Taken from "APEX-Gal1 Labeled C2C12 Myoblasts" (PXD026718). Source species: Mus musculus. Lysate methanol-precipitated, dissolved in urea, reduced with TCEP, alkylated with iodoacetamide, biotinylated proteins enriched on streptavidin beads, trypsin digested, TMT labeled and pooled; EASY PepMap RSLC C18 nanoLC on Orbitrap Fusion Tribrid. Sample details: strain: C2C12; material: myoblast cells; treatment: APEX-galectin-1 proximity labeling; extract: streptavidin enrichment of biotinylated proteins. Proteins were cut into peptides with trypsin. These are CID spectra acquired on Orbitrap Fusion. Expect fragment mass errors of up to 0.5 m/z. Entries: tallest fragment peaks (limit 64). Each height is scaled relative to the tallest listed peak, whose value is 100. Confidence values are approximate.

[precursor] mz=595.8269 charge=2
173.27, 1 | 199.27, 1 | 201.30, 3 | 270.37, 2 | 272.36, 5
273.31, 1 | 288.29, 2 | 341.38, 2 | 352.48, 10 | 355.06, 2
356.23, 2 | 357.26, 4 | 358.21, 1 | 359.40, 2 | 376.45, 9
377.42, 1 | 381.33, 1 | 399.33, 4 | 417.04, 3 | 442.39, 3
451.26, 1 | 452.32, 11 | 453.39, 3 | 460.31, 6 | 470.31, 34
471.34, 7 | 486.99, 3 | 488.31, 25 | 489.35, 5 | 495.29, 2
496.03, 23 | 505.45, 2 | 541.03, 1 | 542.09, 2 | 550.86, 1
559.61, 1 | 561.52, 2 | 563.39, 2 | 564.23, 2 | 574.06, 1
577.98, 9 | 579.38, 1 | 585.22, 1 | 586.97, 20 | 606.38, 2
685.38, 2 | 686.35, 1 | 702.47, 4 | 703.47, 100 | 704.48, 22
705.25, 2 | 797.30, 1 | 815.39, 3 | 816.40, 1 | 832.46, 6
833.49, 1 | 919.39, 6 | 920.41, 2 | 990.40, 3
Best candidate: SIASEPTEK(tmt)
Confidence in the match: 99%
Modified residues: a TMT 6/10/11-plex tag on K9
Molecular formula: C48[13C]4H88N11[15N]O19
Error: -0.1 ppm
Share of listed intensity explained: 75%
Cleavages seen: 6 of 8
From protein: Integrin alpha-1 (Itga1, Q3V3R4)
Observed mass: 1189.639 Da
Ions assigned:
  376.45 y1+
  505.45 y2+
  703.47 y4+
  352.48 y4++
  832.46 y5+
  417.04 y5++
  919.39 y6+
  990.40 y7+
  496.03 y7++
  201.30 b2+
  272.36 b3+
  488.31 b5+
  470.31 b5-H2O+
  586.97 precursor-H2O++
  377.42 y1+ M+1
  471.34 b5-H2O+ M+1
  489.35 b5+ M+1
  704.48 y4+ M+1
  833.49 y5+ M+1
  920.41 y6+ M+1